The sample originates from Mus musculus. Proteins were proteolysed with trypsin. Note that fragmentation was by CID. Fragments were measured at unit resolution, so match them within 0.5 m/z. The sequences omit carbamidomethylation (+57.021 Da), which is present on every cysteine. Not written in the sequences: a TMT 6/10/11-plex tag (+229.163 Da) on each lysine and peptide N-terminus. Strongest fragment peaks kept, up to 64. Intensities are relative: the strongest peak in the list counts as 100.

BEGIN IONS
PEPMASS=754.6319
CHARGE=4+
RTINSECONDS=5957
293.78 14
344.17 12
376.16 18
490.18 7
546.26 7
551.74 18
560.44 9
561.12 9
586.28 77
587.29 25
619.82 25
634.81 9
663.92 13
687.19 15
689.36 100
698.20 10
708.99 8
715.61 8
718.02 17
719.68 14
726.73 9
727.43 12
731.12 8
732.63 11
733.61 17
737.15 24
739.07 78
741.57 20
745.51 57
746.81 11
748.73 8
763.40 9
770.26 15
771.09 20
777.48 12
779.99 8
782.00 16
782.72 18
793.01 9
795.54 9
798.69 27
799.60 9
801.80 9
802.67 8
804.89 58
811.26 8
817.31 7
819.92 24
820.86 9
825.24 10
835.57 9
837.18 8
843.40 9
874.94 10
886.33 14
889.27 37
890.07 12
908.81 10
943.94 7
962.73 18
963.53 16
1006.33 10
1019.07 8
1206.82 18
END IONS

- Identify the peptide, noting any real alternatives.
  #1 AQMQEAMTQEVSDVFSDTTTPIK: confident

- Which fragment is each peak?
  y(1) (376.16), y(3) (586.28), y(3)^2 (293.78), y(4) (687.19), y(4)^2 (344.17), y(8)^2 (546.26), y(9)^2 (619.82), y(11)^2 (726.73), y(13)^2 (819.92), b(5) (817.31), b(10)^2 (689.36), b(11)^2 (739.07), b(15)^2 (962.73), b(16)^2 (1006.33), y(12)^2 or y(5)-H2O (770.26), y(6) or b(14)^2 (889.27), y(3)+i (587.29)

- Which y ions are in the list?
  y1, y3, y4, y8, y9, y11 and y13.